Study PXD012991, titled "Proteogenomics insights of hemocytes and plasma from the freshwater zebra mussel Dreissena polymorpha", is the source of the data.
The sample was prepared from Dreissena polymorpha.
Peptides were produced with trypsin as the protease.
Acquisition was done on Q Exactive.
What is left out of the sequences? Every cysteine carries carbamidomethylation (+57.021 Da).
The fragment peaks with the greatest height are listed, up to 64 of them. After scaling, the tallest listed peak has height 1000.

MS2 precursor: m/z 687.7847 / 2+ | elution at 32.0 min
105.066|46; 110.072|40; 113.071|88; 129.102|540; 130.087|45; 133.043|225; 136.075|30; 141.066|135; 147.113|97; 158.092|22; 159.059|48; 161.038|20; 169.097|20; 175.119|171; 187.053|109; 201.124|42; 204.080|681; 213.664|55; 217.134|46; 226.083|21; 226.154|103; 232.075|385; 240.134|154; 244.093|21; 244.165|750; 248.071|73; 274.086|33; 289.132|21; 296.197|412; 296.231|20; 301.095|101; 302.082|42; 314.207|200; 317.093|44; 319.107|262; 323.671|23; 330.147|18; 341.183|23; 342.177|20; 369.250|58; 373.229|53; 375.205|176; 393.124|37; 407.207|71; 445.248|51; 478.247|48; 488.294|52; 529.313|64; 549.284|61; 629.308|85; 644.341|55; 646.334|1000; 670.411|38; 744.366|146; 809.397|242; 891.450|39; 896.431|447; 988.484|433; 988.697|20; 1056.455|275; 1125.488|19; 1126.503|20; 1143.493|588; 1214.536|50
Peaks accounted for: a1 at 133.043, Imm-Y at 136.075, y1-NH3 at 158.092, PA internal at 169.097, y1 at 175.119, a2 at 204.080, b2 at 232.075, PAA internal at 240.134, SC internal at 248.071, y2-NH3 at 289.132, b3-H2O at 301.095, b3 at 319.107, y6^2 at 323.671, PAAT internal at 341.183, y3 at 407.207, y4 at 478.247, y5 at 549.284, y6-NH3 at 629.308, y6 at 646.334, y7 at 809.397, y8 at 896.431, y9 at 1056.455, y10-H2O at 1125.488, y10 at 1143.493, y11 at 1214.536
Rank 1: CASCSYPAATMR
Reliability: 0.99
Molecular formula: C54H87N17O19S3
Theoretical neutral mass: 1373.5526 Da
Precursor error: +1.6 ppm
Bond coverage: 10 of 11
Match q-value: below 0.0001
From protein: Ribosomal protein L37 (DPMN_084408, A0A9D3YDS1)
Position in protein: 34-45
Organism: Dreissena polymorpha
Order not fixed by the main ion series: T10-M11